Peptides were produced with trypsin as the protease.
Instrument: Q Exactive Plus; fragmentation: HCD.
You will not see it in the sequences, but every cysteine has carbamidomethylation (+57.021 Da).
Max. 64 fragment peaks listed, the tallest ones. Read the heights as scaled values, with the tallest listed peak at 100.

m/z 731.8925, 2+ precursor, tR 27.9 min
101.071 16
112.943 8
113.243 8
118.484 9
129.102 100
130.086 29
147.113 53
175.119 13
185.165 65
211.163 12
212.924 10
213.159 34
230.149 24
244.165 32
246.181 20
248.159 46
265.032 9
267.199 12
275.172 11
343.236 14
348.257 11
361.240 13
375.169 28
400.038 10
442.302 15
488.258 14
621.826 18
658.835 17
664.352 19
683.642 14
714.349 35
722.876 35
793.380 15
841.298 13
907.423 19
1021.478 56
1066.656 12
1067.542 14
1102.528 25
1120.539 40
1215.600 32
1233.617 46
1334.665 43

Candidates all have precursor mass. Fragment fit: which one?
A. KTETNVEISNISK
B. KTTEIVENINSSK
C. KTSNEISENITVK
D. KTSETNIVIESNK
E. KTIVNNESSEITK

Answer: E

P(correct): 99%
Peaks accounted for: y1-H2O (129.10), IV-CO internal (185.17), y9 (1021.48), y1 (147.11), y11 (1233.62), y2 (248.16), y12 (1334.67), y10 (1120.54), parent-H2O²⁺ (722.88), IV internal (213.16), b11 (1215.60), y1-NH3 (130.09), b10 (1102.53), b2 (230.15), y8 (907.42), y6 (664.35), b12²⁺ (658.84), b4 (442.30), y7 (793.38), b3 (343.24), y3 (361.24)